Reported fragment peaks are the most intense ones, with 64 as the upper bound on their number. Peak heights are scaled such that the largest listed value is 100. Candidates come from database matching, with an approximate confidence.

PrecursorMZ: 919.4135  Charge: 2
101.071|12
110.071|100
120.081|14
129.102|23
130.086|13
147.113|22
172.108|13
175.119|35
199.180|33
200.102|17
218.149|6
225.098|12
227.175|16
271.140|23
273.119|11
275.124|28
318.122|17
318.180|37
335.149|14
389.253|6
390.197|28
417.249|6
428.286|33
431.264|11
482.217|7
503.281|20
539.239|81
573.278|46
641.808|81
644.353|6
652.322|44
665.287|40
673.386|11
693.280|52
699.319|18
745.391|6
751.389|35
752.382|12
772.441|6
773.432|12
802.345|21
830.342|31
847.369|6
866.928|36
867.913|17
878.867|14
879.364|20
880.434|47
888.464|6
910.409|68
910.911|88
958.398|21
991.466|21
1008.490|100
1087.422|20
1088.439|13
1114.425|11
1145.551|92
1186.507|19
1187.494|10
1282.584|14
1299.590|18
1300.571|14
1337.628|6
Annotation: 175.12 (y1), 335.15 (y2), 482.22 (y3), 539.24 (y4), 652.32 (y5), 751.39 (y6), 880.43 (y7), 1008.49 (y8), 1145.55 (y9), 573.28 (y9++), 641.81 (y10++), 699.32 (y11++), 693.28 (b6), 830.34 (b7), 958.40 (b8), 1186.51 (b10), 1299.59 (b11), 318.12 (y2-NH3), 991.47 (y8-NH3), 665.29 (a6), 802.35 (a7), 910.41 (parent-H2O++), 910.91 (parent-NH3++), 275.12 (internal HH), 318.18 (internal IGF), 417.25 (internal VIGF), 101.07 (imm Q), 110.07 (imm H), 120.08 (imm F)
Leading candidate: [-17.0265]-QSIEDHHQEVIGFC[+57.0215]R (0.99)
Modified residues: cyclisation to pyroglutamate on the N-terminus and carbamidomethylation on C14; Explained intensity: 69%

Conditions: Taxonomy: Homo sapiens. Sample conditions: run type: fraction series; strain: HCCLM3; material: cells; health: hepatocellular carcinoma; method: Q Exactive, data-dependent LC-MS/MS. The technique used to fragment the peptides was HCD.